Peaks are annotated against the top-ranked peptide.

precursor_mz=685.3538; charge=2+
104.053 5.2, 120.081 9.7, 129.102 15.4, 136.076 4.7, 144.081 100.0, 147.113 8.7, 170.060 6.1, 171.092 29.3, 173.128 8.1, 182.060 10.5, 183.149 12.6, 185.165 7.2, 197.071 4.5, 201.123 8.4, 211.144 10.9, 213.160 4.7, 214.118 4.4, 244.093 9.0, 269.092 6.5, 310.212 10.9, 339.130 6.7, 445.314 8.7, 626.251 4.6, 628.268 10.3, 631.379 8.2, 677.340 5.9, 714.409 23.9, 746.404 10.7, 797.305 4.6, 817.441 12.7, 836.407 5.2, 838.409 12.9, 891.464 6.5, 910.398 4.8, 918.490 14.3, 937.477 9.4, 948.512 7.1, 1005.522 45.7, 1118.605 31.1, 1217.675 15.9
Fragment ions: 677.340 = y6, 891.464 = y8 +TI, 104.053 = immonium M, 120.081 = immonium F
Ranking:
#1 AFM[+15.9949]LTIGNLAM[+15.9949]R, tentative

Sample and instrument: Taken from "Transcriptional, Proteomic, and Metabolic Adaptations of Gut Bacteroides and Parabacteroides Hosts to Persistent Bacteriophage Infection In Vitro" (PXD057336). Digestion protease: trypsin. MS2 spectra: HCD, acquired on Orbitrap Exploris 480.